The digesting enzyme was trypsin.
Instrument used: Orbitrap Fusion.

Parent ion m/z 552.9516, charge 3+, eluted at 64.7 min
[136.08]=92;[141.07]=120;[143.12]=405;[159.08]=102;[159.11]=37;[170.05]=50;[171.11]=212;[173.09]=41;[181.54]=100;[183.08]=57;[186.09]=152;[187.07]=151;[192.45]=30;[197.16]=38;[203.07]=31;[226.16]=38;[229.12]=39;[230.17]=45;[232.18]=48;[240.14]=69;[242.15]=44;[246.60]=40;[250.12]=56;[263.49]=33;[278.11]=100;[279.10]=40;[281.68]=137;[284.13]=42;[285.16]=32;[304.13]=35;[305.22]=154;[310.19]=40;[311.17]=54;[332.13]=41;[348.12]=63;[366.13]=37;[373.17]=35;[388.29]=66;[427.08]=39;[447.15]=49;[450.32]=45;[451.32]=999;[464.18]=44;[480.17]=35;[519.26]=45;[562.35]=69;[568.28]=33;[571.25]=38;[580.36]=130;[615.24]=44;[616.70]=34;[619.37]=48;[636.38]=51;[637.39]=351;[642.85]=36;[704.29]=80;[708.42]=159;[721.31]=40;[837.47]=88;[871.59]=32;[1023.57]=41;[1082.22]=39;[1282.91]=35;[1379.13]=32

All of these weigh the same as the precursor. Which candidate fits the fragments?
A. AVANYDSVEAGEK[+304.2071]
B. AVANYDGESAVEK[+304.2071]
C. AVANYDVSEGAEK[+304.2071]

Answer: A
Tally of matched b and y ions: 11 for A, 7 for B and 9 for C.

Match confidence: 0.99
Ions assigned:
  451.32 y1+
  226.16 y1++
  580.36 y2+
  637.39 y3+
  708.42 y4+
  837.47 y5+
  1023.57 y7+
  171.11 b2+
  242.15 b3+
  519.26 b5+
  721.31 b7+
  562.35 y2-H2O+
  281.68 y2-H2O++
  619.37 y3-H2O+
  310.19 y3-H2O++
  704.29 b7-NH3+
  143.12 a2+
  159.08 int GE-CO
  186.09 int AN
  187.07 int GE
  203.07 int DS
  229.12 int VE
  250.12 int NY-CO
  278.11 int NY
  279.10 int YD
  285.16 int VAN
  348.12 int YDS-H2O
  366.13 int YDS
  464.18 int ANYD
  480.17 int NYDS
  136.08 immonium Y
  305.22 intact tag